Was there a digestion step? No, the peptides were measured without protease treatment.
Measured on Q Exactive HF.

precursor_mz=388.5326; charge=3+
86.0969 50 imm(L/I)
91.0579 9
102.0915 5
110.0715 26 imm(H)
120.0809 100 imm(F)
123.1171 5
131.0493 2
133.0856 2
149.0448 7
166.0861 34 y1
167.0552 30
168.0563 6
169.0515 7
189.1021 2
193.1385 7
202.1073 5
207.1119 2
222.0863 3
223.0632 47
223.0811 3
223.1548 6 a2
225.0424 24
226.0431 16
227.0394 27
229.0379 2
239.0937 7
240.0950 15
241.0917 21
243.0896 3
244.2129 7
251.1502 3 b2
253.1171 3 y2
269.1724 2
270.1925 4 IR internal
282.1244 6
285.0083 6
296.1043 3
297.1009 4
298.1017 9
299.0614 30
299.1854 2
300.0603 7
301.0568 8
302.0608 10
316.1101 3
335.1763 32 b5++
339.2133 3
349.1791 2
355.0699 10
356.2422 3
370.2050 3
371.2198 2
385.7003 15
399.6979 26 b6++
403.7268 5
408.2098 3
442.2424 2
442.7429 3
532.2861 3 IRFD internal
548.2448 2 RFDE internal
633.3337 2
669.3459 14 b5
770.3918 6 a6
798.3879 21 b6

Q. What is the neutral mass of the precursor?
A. Neutral mass: 1162.576 Da; formula: (m/z − 1.00728) × 3.

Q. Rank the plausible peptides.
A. HIRFDEISF
Confidence: confident